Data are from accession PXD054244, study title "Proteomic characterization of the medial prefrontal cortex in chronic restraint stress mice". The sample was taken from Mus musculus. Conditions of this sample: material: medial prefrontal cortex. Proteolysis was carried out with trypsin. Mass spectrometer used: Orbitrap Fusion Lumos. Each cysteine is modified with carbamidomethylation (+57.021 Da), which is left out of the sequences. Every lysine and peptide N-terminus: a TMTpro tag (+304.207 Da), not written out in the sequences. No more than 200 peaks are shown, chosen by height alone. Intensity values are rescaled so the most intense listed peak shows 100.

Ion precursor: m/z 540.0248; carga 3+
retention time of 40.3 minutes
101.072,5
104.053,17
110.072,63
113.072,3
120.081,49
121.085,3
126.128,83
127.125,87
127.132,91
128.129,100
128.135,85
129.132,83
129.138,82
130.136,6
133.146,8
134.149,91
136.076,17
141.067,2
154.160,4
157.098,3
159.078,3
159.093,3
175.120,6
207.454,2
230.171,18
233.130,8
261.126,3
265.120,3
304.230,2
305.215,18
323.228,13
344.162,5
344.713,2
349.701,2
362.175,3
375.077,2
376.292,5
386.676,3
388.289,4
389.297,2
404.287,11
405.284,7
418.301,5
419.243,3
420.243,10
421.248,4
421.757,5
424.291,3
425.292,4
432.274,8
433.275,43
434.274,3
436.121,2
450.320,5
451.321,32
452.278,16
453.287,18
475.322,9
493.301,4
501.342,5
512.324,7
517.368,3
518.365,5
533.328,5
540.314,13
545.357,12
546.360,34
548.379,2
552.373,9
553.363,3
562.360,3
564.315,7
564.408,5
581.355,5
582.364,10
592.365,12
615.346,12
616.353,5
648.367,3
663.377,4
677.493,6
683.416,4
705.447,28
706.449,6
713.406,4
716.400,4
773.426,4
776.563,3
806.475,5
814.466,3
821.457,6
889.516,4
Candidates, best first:
* TSVLHVLIK (secure, 99%)
Formula: C63[13C]14H134N14[15N]4O18; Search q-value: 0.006; From protein: Pyruvate dehydrogenase phosphatase regulatory subunit, mitochondrial (Pdpr, Q7TSQ8); Position in protein: 209-217; Precursor neutral mass: 1617.053 Da
Fragment assignments: tag reporter (128.129), tag reporter (127.132), tag reporter (134.149), tag reporter (127.125), tag reporter (128.135), tag reporter (126.128), tag reporter (129.132), tag reporter (129.138), H immonium (110.072), y1 (451.321), b4 (705.447), tag ion (305.215), b3 (592.365), tag reporter (133.146), b4 isotope (706.449), y3 (677.493), tag reporter (130.136), b5^2 (421.757), y2 (564.408), b2 (493.301), y4 (776.563)